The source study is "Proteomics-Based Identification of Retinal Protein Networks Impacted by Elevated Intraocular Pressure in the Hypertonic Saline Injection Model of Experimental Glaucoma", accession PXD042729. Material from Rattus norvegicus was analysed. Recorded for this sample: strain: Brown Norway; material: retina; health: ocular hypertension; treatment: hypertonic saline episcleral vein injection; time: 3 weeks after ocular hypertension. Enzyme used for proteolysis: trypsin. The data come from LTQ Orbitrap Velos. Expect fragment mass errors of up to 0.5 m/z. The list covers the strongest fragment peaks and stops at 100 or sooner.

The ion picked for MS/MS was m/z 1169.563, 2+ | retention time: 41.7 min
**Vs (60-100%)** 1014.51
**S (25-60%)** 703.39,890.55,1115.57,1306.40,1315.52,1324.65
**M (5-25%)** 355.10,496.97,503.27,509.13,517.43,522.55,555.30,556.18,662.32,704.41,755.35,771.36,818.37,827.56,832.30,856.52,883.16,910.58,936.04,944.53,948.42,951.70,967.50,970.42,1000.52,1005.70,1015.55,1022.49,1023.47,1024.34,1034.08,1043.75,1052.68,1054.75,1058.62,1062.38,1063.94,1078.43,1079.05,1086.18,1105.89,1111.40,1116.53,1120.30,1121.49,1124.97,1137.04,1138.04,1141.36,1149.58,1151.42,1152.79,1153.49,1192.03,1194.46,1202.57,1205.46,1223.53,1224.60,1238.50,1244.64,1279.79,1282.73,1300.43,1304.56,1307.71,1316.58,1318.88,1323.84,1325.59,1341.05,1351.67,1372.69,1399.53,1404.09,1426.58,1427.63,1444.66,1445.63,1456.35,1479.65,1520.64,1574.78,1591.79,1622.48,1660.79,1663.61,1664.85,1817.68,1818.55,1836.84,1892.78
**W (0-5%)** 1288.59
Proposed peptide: SLAQEM(ox)AFEEATPVDSLGGEKI, confident
Modified residues: oxidation on M6 | Molecular formula: C100H160N24O38S | Monoisotopic mass: 2337.1046 Da | Share of listed intensity explained: 39%
Peaks accounted for:
mz,ion
1014.51,y_10
1115.57,y_11
1324.65,b_12
1315.52,y_13
703.39,y_7
1015.55,y_10 isotope
503.27,y_5
1325.59,b_12 isotope
1892.78,b_18
1023.47,b_9
1223.53,b_11
704.41,y_7 isotope
1591.79,y_15
1116.53,y_11 isotope
818.37,y_8
1818.55,b_17-18 isotope
1034.08,y_19(2+)
1427.63,y_14-17
1316.58,y_13 isotope
1444.66,y_14
1024.34,b_9 isotope
1445.63,y_14 isotope
1574.78,y_15-17
1224.60,b_11 isotope
1817.68,b_17-18
1205.46,b_11-18
1520.64,b_14